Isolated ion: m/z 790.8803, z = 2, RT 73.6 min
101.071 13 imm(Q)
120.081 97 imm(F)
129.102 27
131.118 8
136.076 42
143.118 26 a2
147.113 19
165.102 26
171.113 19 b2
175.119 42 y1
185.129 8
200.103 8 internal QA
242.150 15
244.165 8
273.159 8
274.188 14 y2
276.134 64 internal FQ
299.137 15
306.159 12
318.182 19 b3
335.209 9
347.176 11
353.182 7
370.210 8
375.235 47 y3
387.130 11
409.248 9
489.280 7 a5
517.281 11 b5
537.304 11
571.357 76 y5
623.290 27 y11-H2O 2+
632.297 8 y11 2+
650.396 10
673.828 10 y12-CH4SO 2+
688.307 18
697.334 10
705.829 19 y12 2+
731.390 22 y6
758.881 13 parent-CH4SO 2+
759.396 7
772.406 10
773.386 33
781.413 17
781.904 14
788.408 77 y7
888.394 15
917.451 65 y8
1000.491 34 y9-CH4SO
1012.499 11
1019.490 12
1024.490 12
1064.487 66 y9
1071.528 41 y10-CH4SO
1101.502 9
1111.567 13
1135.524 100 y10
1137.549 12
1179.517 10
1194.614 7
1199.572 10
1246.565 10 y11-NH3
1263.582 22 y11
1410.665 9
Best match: GIFQAM[+15.9949]EGC[+57.0215]PVTVR (confidence 0.99)
Modified residues: oxidation on M6 and carbamidomethylation on C9
Molecular formula: C67H109N19O21S2
Monoisotopic mass: 1579.7487 Da
Mass error: -1.7 ppm
Backbone bonds with an ion: 11 of 13
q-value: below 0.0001
Neutral mass: 1579.746 Da
Order not fixed by the main ion series: G1-I2, P10-V11

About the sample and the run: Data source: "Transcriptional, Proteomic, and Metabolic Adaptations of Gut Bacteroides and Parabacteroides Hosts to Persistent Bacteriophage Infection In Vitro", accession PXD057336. The proteins had been digested by trypsin. Instrument = Orbitrap Exploris 480; fragmentation = HCD.